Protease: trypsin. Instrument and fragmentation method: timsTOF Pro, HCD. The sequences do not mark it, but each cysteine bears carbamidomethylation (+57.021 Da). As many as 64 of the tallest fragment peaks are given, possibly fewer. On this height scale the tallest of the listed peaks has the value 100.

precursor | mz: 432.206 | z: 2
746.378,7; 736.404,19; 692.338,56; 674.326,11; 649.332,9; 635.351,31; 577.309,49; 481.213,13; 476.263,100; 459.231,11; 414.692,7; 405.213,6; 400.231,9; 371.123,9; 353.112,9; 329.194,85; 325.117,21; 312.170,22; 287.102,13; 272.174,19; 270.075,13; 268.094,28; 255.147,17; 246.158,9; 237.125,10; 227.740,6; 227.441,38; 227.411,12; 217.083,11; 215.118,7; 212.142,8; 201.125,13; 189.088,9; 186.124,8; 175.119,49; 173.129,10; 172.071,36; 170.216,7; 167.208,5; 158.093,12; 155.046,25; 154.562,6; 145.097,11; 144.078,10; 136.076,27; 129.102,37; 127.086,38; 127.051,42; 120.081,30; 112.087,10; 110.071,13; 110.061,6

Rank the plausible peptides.
GNDTFGPR - 99%

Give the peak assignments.
112.09 Imm-R-NH3; 120.08 Imm-F; 144.08 a2; 155.05 b2-NH3; 158.09 y1-NH3; 172.07 b2; 175.12 y1; 189.09 DT-CO internal; 217.08 DT internal; 255.15 y2-NH3; 270.08 b3-NH3; 272.17 y2; 287.10 b3; 312.17 y3-NH3; 329.19 y3; 371.12 b4-NH3; 459.23 y4-NH3; 476.26 y4; 577.31 y5; 674.33 y6-H2O; 692.34 y6

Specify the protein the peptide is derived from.
A-kinase anchor protein 8-like (AKAP8L, Q9ULX6), residues 172 to 179.